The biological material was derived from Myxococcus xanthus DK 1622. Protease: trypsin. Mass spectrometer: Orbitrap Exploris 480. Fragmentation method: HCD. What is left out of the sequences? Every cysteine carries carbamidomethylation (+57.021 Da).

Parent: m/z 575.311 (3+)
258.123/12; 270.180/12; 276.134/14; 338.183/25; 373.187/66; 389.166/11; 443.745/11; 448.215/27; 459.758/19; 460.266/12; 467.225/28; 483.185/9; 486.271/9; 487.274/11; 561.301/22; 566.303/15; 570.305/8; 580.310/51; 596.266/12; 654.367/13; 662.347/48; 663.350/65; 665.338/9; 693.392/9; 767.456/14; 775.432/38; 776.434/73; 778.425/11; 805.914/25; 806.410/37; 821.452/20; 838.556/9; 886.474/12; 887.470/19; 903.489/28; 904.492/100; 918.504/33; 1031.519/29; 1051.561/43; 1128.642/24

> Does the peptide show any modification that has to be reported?
No, nothing to report.

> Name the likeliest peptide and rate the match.
LSEEHPLPGAIIEYR (0.90)

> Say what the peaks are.
* 338.183 = y_2 +YR
* 467.225 = y_3 +E
* 580.310 = y_4 +I
* 693.392 = y_5 +I
* 821.452 = y_7 +GA
* 918.504 = y_8 +P
* 459.758 = y_8^2
* 1128.642 = y_10 +PL
* 805.914 = y_14^2
* 596.266 = b_5
* 806.410 = b_7 +PL
* 1031.519 = b_10 +PGA
* 483.185 = internal SEEH

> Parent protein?
DNA polymerase I (polA, Q1D7R1), residues 598 to 612.

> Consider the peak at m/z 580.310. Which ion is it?
The ion at m/z 580.310 is y_4, corresponding to the last 4 residues (IEYR), charge 1+.

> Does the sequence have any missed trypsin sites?
Zero missed sites.